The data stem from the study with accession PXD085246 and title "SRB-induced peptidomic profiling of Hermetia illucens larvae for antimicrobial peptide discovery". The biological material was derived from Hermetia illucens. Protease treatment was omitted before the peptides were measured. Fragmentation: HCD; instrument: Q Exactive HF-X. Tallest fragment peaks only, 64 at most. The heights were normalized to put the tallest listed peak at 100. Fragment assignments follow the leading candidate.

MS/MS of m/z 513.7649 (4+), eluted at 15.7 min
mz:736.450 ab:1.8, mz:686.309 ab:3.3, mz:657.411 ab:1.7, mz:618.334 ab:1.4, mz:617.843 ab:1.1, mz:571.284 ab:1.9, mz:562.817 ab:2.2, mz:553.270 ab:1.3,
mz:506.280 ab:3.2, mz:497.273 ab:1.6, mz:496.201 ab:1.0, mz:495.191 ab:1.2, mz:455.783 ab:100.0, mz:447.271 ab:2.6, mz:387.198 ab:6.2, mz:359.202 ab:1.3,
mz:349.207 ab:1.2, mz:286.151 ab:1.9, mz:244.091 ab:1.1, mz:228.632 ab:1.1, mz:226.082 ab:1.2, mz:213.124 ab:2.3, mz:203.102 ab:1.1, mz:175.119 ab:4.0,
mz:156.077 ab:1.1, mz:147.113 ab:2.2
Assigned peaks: 147.113 = y1 +K; 349.207 = y3 +TT; 506.280 = y8^2; 562.817 = y9^2 +L; 286.151 = b2 +[Acetyl]-SR; 387.198 = b3 +T; 571.284 = b5 +PS; 686.309 = b6 +D; 497.273 = y8-H2O^2; 617.843 = y10-H2O^2; 618.334 = y10-NH3^2; 553.270 = b5-H2O; 359.202 = a3
Leading candidate: [Acetyl]-SRTPSDNQLENYKKTTK
Certainty: 0.99
Modified residues: acetylation on the N-terminus
Molecular formula: C86H142N26O32
Monoisotopic mass: 2051.0283 Da
Share of listed intensity explained: 19%
Bond coverage: 8 of 16
Protein: Catalase (HERILL_LOCUS5383, A0A7R8UKG1)
Order not fixed by the main ion series: S1-R2, P4-S5, N7-Q8, E10-K14